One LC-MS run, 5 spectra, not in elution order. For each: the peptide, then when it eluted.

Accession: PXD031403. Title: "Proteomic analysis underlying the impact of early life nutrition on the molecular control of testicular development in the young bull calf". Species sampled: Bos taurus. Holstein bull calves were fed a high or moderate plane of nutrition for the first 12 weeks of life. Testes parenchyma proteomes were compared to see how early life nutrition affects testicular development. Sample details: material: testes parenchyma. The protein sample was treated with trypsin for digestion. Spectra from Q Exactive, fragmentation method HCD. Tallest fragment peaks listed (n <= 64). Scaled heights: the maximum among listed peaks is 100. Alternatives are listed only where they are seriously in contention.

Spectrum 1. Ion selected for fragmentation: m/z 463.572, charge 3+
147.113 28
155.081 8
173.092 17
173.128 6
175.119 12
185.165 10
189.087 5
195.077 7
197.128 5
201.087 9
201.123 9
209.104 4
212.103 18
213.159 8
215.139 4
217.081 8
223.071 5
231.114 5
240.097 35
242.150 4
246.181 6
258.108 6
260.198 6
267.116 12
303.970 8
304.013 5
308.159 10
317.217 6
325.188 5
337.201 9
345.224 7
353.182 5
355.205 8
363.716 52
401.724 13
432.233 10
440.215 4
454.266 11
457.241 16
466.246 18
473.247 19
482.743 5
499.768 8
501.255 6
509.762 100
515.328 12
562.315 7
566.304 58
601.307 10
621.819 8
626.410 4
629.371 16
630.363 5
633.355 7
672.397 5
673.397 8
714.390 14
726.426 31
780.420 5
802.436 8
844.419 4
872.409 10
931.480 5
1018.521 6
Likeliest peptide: EQLSEEAREGIK (99%)
Fragment ions: 147.113 y1, 173.092 EA-CO internal, 173.128 LS-CO internal, 189.087 SE-CO internal, 201.087 EA internal, 201.123 LS internal, 217.081 SE internal, 240.097 b2-H2O, 242.150 QL internal, 258.108 b2, 260.198 y2, 317.217 y3, 337.201 y6++, 353.182 b3-H2O, 401.724 y7++, 440.215 b4-H2O, 457.241 y8-H2O++, 466.246 y8++, 501.255 y9-NH3++, 509.762 y9++, 566.304 y10++, 621.819 y11-NH3++, 673.397 y6, 802.436 y7, 931.480 y8, 1018.521 y9
RT: 29.7 min

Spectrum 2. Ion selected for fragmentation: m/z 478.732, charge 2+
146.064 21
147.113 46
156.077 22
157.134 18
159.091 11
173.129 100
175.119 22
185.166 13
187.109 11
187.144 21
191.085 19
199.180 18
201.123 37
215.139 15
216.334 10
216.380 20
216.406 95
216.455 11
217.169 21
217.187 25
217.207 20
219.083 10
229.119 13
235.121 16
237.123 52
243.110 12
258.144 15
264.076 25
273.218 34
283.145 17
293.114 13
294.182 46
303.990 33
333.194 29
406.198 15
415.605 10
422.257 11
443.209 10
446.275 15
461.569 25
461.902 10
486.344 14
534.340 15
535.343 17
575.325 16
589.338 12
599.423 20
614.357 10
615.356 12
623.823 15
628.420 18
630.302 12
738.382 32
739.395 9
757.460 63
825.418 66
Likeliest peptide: MSYELWK (99%)
Fragment ions: 147.113 y1, 159.091 imm W, 191.085 a2, 219.083 b2, 333.194 y2, 446.275 y3, 575.325 y4, 738.382 y5, 825.418 y6
RT: 66.1 min

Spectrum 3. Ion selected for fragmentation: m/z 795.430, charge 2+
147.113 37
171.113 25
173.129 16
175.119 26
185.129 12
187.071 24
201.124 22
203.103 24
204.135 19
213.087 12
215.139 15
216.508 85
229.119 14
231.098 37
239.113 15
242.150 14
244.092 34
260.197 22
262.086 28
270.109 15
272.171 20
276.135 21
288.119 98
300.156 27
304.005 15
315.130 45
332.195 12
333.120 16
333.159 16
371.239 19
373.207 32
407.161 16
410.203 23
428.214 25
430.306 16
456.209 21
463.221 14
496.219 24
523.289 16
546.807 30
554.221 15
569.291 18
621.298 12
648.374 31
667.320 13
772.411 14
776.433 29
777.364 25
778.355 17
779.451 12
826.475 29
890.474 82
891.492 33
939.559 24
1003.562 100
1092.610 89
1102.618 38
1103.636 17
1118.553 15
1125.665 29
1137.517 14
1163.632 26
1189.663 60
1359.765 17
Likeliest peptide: TEGLSVLNQAM(+15.99)AVIK (99%)
Fragment ions: 147.113 y1, 203.103 a2, 213.087 b2-H2O, 231.098 b2, 260.197 y2, 270.109 b3-H2O, 288.119 b3, 300.156 EGL internal, 430.306 y4, 569.291 b6-H2O, 648.374 y6, 776.433 y7, 826.475 y8-CH4SO, 890.474 y8, 939.559 y9-CH4SO, 1003.562 y9, 1102.618 y10, 1125.665 y11-CH4SO, 1189.663 y11, 1359.765 y13
RT: 83.6 min

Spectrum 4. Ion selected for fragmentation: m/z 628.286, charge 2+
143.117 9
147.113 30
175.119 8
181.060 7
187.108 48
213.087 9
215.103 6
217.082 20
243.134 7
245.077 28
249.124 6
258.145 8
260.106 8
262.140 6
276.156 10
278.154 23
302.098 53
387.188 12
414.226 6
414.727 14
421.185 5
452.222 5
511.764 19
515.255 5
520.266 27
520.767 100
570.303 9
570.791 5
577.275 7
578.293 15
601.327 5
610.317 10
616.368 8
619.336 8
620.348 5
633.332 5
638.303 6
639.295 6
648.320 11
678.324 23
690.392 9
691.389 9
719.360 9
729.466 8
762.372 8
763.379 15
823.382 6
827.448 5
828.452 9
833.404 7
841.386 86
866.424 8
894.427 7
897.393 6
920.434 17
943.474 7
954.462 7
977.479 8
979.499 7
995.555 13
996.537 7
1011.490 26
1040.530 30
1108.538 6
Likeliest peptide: DEGIYTC(+57.02)ELR (99%)
Fragment ions: 175.119 y1, 217.082 a2, 245.077 b2, 302.098 b3, 577.275 y4, 678.324 y5, 823.382 y6-H2O, 841.386 y6, 954.462 y7, 1011.490 y8
Probably co-isolated: VC(+57.02)EHLNLLEK (2+, m/z 627.83): 147.113 y1, 260.106 b2, 276.156 y2, 616.368 y5, 639.295 b5, 979.499 b8, 995.555 y8, 1108.538 b9
RT: 48.8 min

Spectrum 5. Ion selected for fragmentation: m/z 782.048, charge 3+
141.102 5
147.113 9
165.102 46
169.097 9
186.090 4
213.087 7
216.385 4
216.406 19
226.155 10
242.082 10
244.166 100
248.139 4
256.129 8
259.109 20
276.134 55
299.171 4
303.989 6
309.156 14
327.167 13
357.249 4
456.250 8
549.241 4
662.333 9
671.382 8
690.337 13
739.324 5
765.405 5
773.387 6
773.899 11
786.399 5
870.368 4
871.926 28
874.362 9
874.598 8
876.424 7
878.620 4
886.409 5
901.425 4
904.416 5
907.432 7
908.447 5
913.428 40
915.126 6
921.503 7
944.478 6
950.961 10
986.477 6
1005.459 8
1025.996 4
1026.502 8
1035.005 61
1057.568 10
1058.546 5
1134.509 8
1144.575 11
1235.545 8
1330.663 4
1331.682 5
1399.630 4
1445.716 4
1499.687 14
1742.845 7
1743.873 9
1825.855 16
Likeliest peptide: FQPASAPAEDSVSGTLDSKPDPK (99%)
Fragment ions: 141.102 PA-CO internal, 147.113 y1, 169.097 PA internal, 213.087 PD internal, 226.155 y2-H2O, 244.166 y2, 248.139 a2, 256.129 PAS internal, 259.109 b2-NH3, 276.134 b2, 327.167 PASA internal, 456.250 y4, 690.337 y21+++, 786.399 y7, 871.926 y17++, 950.961 y19++, 986.477 y20++, 1025.996 y21-H2O++, 1026.502 y21-NH3++, 1035.005 y21++, 1144.575 y11, 1445.716 y14, 1742.845 y17
RT: 49.6 min